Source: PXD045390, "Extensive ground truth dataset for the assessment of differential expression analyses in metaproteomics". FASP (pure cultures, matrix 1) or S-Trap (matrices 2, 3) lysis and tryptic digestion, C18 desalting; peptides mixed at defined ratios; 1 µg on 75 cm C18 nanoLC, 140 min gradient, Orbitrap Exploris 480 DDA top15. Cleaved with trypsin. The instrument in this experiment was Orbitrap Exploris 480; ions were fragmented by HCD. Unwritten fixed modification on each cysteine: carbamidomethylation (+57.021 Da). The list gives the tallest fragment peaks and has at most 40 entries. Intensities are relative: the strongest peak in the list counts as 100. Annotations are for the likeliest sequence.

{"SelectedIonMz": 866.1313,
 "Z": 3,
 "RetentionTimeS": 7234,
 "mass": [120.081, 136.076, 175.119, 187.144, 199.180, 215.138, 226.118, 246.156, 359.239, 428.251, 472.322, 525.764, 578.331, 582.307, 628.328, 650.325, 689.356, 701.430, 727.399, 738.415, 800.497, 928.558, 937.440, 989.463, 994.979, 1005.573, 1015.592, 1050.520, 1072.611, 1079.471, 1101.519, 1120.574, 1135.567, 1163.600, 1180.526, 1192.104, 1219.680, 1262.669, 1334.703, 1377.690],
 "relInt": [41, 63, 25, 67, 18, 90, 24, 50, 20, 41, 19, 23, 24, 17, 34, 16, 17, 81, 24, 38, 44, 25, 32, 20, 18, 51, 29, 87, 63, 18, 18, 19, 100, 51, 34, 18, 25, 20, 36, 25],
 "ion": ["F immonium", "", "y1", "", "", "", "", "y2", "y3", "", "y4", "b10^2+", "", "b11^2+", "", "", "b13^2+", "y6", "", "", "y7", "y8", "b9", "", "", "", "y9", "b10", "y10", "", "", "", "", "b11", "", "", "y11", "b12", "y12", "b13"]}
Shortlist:
#1 TQTAHPDSVLIVDFGSQVTQLIAR | 99%
Formula: C114H186N32O37
Monoisotopic mass: 2595.3657 Da
Error: +2.5 ppm
Matched intensity: 50%
Bond coverage: 14 of 23
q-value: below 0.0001
Observed mass: 2595.372 Da